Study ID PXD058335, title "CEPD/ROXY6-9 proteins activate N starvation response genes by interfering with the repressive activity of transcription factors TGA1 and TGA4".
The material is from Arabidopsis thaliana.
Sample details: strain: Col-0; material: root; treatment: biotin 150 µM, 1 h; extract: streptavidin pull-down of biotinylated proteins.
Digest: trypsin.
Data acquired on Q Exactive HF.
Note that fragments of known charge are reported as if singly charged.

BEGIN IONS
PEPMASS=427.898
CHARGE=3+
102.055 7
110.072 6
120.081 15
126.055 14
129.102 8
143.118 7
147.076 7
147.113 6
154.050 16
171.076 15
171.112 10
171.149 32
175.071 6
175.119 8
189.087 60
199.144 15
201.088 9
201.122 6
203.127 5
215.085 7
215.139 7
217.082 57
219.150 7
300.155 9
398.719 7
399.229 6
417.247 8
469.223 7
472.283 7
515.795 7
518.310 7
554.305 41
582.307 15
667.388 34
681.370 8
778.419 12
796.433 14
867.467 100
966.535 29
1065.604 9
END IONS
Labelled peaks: 102.055 = E immonium; 110.072 = H immonium; 143.118 = int(VA-CO); 171.112 = int(VA); 171.149 = int(VV-CO); 175.119 = y1+; 189.087 = a2+; 199.144 = int(VV); 201.088 = int(AE); 217.082 = b2+; 300.155 = int(VAE); 398.719 = y6++; 417.247 = y3+; 554.305 = y4+; 667.388 = y5+; 778.419 = y6-H2O+; 796.433 = y6+; 867.467 = y7+; 966.535 = y8+; 1065.604 = y9+
Peptide call: SEVVAEIHT[+27.9949]LR
Confidence: good, 90%
Modifications: formylation on T9
Formula: C55H92N16O19
Theoretical neutral mass: 1280.6725 Da
Intensity explained: 73%
Backbone bonds with an ion: 8 of 10
Observed mass: 1280.672 Da
Residues the ladder does not order: S1-E2, T9-L10